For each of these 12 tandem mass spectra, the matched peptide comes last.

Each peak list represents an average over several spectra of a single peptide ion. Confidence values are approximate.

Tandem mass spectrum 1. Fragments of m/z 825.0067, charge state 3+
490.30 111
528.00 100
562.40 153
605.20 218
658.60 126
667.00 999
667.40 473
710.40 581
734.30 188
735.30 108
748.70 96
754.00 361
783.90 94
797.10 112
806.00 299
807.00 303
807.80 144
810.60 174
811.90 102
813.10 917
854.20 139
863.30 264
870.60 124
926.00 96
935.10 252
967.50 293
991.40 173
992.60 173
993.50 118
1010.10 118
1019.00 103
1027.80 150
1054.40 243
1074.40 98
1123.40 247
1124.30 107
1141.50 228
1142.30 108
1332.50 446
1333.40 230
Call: AVHC(+57.02)EGAELSSPDEQEEDAEDR [90%]
Modifications: carbamidomethylation on C4; Chemical formula: C97H149N29O45S; Intensity explained: 67%
Ions assigned:
m/z 490.30: y4
m/z 528.00: b10++
m/z 562.40: b11-H2O++
m/z 605.20: y5
m/z 667.00: y11++
m/z 710.40: y12++
m/z 734.30: y6
m/z 735.30: y6 isotope
m/z 754.00: y13++
m/z 806.00: b15++
m/z 810.60: y14++
m/z 854.20: b8
m/z 863.30: y7
m/z 870.60: b16++
m/z 926.00: b17-H2O++
m/z 935.10: b17++
m/z 967.50: b9
m/z 991.40: y8
m/z 1019.00: b19-H2O++
m/z 1027.80: b19++
m/z 1054.40: b10
m/z 1074.40: y19-H2O++
m/z 1141.50: b11
m/z 1142.30: b11 isotope
m/z 1332.50: y11
m/z 1333.40: y11 isotope

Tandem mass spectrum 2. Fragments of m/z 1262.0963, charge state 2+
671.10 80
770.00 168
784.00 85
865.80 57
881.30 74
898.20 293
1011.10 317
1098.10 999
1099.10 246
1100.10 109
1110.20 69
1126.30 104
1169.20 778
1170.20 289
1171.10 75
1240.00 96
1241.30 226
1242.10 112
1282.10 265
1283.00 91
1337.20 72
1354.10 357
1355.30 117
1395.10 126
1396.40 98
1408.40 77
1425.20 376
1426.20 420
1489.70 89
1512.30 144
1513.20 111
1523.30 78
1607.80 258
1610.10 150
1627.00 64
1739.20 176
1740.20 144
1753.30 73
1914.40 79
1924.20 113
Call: DAWVQAIESQILASLQC(+57.02)C(+57.02)ESSK [99%]
Modifications: carbamidomethylation on C17 and carbamidomethylation on C18; Chemical formula: C106H171N29O38S2; Intensity explained: 58%
Ions assigned:
m/z 671.10: b6
m/z 770.00: y6
m/z 784.00: b7
m/z 881.30: y7-NH3
m/z 898.20: y7
m/z 1011.10: y8
m/z 1098.10: y9
m/z 1099.10: y9 isotope
m/z 1110.20: b10-H2O
m/z 1169.20: y10
m/z 1170.20: y10 isotope
m/z 1241.30: b11
m/z 1282.10: y11
m/z 1283.00: y11 isotope
m/z 1337.20: b12-NH3
m/z 1408.40: b13-NH3
m/z 1512.30: b14
m/z 1513.20: b14 isotope
m/z 1523.30: y13

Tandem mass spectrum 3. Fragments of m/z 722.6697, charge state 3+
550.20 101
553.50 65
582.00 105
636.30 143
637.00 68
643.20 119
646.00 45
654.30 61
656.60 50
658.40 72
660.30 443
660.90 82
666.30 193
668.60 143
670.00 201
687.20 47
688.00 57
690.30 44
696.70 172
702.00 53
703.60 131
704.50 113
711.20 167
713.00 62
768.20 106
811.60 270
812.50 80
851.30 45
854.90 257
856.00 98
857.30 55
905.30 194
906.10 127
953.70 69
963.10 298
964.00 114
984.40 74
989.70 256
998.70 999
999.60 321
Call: AVADTSSEDQGPGHGEPVAVDK [90%]
Modifications: none; Chemical formula: C89H140N26O37; Intensity explained: 44%
Ions assigned:
m/z 553.50: y11++
m/z 582.00: y12++
m/z 646.00: y13++
m/z 666.30: y20+++
m/z 703.60: y14++
m/z 768.20: y15++
m/z 811.60: y16++
m/z 854.90: y17++
m/z 905.30: y18++
m/z 963.10: y19++
m/z 998.70: y20++

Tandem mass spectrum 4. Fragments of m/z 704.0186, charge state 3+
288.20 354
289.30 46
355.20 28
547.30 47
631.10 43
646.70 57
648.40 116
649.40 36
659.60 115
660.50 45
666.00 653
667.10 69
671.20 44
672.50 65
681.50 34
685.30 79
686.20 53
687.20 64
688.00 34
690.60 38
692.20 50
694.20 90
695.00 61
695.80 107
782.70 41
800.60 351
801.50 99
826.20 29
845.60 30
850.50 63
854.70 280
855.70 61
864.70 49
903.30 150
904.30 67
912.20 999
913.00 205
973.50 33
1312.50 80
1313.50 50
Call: DGPLKPQNPEEEKTGSDLR [90%]
Modifications: none; Chemical formula: C88H144N26O34; Intensity explained: 66%
Ions assigned:
m/z 288.20: y2
m/z 355.20: a4
m/z 547.30: y5
m/z 631.10: y11++
m/z 648.40: y6
m/z 649.40: y6 isotope
m/z 666.00: y18+++
m/z 782.70: b14++
m/z 800.60: y14++
m/z 845.60: b16-H2O++
m/z 850.50: b8
m/z 854.70: b16++
m/z 864.70: y15++
m/z 903.30: b17-H2O++
m/z 912.20: b17++

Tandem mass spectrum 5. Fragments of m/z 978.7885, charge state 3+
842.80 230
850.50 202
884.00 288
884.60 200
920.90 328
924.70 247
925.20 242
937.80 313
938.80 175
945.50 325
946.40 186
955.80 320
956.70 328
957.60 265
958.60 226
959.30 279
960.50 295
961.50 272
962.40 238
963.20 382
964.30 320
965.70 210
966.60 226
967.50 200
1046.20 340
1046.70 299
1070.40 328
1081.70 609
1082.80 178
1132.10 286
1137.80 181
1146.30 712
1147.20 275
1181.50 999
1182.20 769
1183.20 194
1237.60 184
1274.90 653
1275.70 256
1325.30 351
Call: DGLTWAEADQYC(+57.02)QMENAHLLVINSR [90%]
Modifications: carbamidomethylation on C12; Chemical formula: C125H192N36O42S2; Intensity explained: 39%
Ions assigned:
m/z 842.80: y14++
m/z 884.00: y22+++
m/z 924.70: y15++
m/z 956.70: b16++
m/z 959.30: b9
m/z 1046.20: y17++
m/z 1081.70: y18++
m/z 1146.30: y19++
m/z 1181.50: y20++
m/z 1274.90: y21++
m/z 1325.30: y22++

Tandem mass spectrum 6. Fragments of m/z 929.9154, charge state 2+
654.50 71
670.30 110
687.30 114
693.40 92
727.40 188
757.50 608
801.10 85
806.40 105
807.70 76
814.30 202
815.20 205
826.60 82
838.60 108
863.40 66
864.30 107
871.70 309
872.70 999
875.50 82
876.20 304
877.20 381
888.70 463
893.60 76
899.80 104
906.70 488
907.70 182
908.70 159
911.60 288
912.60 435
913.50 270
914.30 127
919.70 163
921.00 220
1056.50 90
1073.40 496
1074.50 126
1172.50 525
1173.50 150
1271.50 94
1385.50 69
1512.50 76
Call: DDDGANVVC(+57.02)SVNHESLK [99%]
Modifications: carbamidomethylation on C9; Chemical formula: C74H119N23O31S; Intensity explained: 50%
Ions assigned:
m/z 670.30: b7-NH3
m/z 687.30: b7
m/z 693.40: y12++
m/z 727.40: y6
m/z 757.50: y14++
m/z 815.20: y15++
m/z 826.60: y7
m/z 863.40: y16-H2O++
m/z 872.70: y16++
m/z 913.50: y8
m/z 921.00: precursor-H2O++
m/z 1056.50: y9-NH3
m/z 1073.40: y9
m/z 1074.50: y9 isotope
m/z 1172.50: y10
m/z 1173.50: y10 isotope
m/z 1512.50: b14

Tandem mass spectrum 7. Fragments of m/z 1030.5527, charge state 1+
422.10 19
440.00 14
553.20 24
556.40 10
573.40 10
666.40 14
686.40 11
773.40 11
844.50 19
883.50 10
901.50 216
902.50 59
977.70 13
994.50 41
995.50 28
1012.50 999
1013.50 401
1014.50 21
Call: EGASILLDGR [99%]
Modifications: none; Chemical formula: C43H75N13O16; Intensity explained: 68%
Ions assigned:
m/z 553.20: b6-H2O
m/z 901.50: y9
m/z 902.50: y9 isotope
m/z 1012.50: precursor-H2O

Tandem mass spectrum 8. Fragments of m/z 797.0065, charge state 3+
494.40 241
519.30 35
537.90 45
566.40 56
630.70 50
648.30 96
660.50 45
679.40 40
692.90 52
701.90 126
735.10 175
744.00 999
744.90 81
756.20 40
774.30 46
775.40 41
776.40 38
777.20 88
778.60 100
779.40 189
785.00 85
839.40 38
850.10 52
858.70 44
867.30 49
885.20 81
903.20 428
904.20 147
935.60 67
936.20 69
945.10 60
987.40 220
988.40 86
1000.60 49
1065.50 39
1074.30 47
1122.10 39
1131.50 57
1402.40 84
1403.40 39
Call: EIEEGDTEPEEGSPLEEENEK [99%]
Modifications: none; Chemical formula: C97H149N23O47; Intensity explained: 76%
Ions assigned:
m/z 494.40: y8++
m/z 519.30: y4
m/z 537.90: y9++
m/z 566.40: y10++
m/z 630.70: y11++
m/z 648.30: y5
m/z 692.90: b13-H2O++
m/z 701.90: b13++
m/z 735.10: y13-H2O++ or y13-NH3++
m/z 744.00: y13++
m/z 756.20: b7-H2O
m/z 774.30: b7
m/z 777.20: y6
m/z 858.70: y15++
m/z 885.20: b8-H2O
m/z 903.20: b8
m/z 904.20: b8 isotope
m/z 945.10: y17++
m/z 987.40: y8
m/z 988.40: y8 isotope
m/z 1131.50: y10
m/z 1402.40: b13
m/z 1403.40: b13 isotope

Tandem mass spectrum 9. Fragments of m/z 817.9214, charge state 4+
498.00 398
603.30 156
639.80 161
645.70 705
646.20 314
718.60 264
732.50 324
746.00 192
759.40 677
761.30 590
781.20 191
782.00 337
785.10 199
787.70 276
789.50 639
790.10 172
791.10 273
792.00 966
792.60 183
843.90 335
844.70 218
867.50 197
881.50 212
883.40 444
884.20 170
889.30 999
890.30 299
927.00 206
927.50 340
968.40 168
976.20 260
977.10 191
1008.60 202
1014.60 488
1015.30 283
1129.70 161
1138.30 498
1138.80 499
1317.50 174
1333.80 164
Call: DLDFLHSVFQDQHLHTLLDLYDKINTK [90%]
Modifications: none; Chemical formula: C149H226N38O45; Intensity explained: 54%
Ions assigned:
m/z 498.00: y8++
m/z 603.30: y5
m/z 645.70: b16+++ or y16-H2O+++
m/z 718.60: y6
m/z 732.50: y18+++
m/z 759.40: b19+++
m/z 787.70: y13++
m/z 792.00: b13++
m/z 843.90: y14++ or y21+++
m/z 881.50: y7
m/z 889.30: y22+++
m/z 927.00: y23+++
m/z 927.50: b8
m/z 1014.60: y25+++
m/z 1015.30: b17-H2O++
m/z 1138.30: b19++
m/z 1317.50: b11

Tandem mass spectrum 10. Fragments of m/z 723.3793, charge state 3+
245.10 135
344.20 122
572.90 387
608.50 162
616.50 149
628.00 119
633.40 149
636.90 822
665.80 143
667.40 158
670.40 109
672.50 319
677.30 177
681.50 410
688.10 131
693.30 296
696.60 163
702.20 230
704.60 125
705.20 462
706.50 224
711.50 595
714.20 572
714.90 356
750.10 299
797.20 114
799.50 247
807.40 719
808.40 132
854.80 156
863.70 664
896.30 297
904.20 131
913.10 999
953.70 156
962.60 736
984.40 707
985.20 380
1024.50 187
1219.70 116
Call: DEVVQVLLGAHSLSSPEPYK [99%]
Modifications: none; Chemical formula: C97H154N24O32; Intensity explained: 61%
Ions assigned:
m/z 245.10: b2
m/z 344.20: b3
m/z 572.90: y10++
m/z 608.50: y11++
m/z 628.00: y12-H2O++
m/z 633.40: y5
m/z 636.90: y12++
m/z 670.40: b6
m/z 672.50: b13-H2O++
m/z 681.50: b13++
m/z 693.30: y13++
m/z 702.20: y6-H2O
m/z 750.10: y14++
m/z 799.50: y15++
m/z 807.40: y7
m/z 808.40: y7 isotope
m/z 863.70: y16++
m/z 896.30: b8
m/z 913.10: y17++
m/z 953.70: y18-H2O++ or b9
m/z 962.60: y18++
m/z 1024.50: b10

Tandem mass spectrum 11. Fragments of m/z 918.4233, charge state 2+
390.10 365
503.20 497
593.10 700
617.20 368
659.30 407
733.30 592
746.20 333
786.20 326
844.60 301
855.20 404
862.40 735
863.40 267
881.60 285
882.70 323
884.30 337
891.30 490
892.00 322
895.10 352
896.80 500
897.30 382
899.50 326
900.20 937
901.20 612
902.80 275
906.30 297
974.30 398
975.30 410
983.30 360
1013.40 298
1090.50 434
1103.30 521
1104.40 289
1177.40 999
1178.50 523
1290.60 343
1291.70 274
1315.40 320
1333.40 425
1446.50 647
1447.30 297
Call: DVDSEISDLETEIENK [99%]
Modifications: none; Chemical formula: C75H122N18O35; Intensity explained: 51%
Ions assigned:
m/z 390.10: y3
m/z 503.20: y4
m/z 659.30: b6
m/z 733.30: y6
m/z 746.20: b7
m/z 862.40: y7
m/z 863.40: y7 isotope
m/z 974.30: b9
m/z 975.30: y8
m/z 1090.50: y9
m/z 1103.30: b10
m/z 1104.40: b10 isotope
m/z 1177.40: y10
m/z 1178.50: y10 isotope
m/z 1290.60: y11
m/z 1291.70: y11 isotope
m/z 1333.40: b12
m/z 1446.50: b13
m/z 1447.30: b13 isotope

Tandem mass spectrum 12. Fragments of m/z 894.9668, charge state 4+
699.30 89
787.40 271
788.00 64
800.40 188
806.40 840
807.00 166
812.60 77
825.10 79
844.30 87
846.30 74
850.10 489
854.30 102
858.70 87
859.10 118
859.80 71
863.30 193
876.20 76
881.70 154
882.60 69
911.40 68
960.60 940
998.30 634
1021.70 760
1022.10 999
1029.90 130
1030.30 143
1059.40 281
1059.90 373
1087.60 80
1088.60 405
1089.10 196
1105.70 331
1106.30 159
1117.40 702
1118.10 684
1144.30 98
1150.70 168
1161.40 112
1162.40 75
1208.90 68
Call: GAVSSLALFALMGTTVC(+57.02)SAFQHLGWIKPGLGSGSR [90%]
Modifications: carbamidomethylation on C17; Chemical formula: C160H254N44O45S2; Intensity explained: 49%
Ions assigned:
m/z 699.30: b8
m/z 787.40: y22+++
m/z 806.40: y23+++
m/z 846.30: b9
m/z 850.10: y24+++
m/z 858.70: y9
m/z 960.60: y27+++
m/z 1021.70: y29+++
m/z 1029.90: y19++
m/z 1059.40: y30+++
m/z 1088.60: y31+++
m/z 1106.30: b33+++
m/z 1117.40: y32+++
m/z 1208.90: y23++

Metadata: This one is from Rattus norvegicus. Ions fragmented via CID. Fragment masses are of low resolution, good to about 0.5 m/z.